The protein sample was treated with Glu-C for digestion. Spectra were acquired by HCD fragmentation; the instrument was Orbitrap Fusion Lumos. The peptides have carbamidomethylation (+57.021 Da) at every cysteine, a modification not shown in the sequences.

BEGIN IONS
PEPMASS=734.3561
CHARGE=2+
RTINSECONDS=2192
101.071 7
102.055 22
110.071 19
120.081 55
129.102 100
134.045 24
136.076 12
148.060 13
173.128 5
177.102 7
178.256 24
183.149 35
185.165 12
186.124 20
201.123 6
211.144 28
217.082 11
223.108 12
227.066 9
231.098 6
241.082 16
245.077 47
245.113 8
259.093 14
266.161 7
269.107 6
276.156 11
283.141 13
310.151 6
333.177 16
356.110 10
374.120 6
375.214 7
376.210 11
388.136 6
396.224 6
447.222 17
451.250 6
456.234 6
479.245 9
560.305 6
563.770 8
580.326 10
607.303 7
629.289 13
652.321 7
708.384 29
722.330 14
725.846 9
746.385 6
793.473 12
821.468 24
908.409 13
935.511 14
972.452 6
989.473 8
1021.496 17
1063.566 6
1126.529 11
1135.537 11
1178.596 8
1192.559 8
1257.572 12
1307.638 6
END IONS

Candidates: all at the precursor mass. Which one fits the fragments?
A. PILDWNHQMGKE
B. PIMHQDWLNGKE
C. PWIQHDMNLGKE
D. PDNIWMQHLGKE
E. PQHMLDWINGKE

B, sequence PIMHQDWLNGKE. Matched b and y ion counts: 8 for A, 19 for B, 7 for C, 5 for D and 12 for E.

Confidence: 99%
Fragment annotation: immonium Q = 101.071, immonium E = 102.055, immonium H = 110.071, y(1) = 148.060, a(2) = 183.149, b(2) = 211.144, y(2) = 276.156, y(3) = 333.177, y(4) = 447.222, a(4) = 451.250, b(4) = 479.245, y(5) = 560.305, y(9) 2+ = 563.770, b(5) = 607.303, y(10) 2+ = 629.289, b(11)-NH3 2+ = 652.321, b(6) = 722.330, parent-NH3 2+ = 725.846, y(6) = 746.385, b(7) = 908.409, y(8)-NH3 = 972.452, y(8) = 989.473, b(8) = 1021.496, y(9) = 1126.529, b(9) = 1135.537, b(10) = 1192.559, y(10) = 1257.572